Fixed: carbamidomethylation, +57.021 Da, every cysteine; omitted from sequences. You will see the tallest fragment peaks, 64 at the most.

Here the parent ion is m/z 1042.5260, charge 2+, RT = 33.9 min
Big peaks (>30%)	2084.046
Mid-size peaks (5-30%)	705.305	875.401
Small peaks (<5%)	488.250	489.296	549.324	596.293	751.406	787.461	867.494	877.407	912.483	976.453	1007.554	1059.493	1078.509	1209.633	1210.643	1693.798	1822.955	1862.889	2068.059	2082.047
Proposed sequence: TCLLGCGITTGYGAAVITAGK
Probability: 90%
Elemental formula: C89H150N24O29S2 | Monoisotopic mass: 2083.0442 Da | Backbone bonds with an ion: 8 of 20 | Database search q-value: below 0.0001 | Order taken from the database: T1-C2, G5-C6, G7-I8, G11-Y12, G13-V16, I17-K21
Labelled peaks: 2084.046 precursor, 875.401 b8, 705.305 b6, 787.461 y9, 1007.554 y11, 488.250 b4, 489.296 y5, 1209.633 y13, 1822.955 y19, 1862.889 b19-H2O, 976.453 b9, 1059.493 b10-H2O

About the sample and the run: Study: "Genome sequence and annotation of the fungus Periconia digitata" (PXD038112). Biological source: Periconia digitata. Experimental condition: strain: Y3 (CNCM I-4278); material: mycelium. The protein sample was treated with trypsin for digestion. Spectrometer: timsTOF Pro.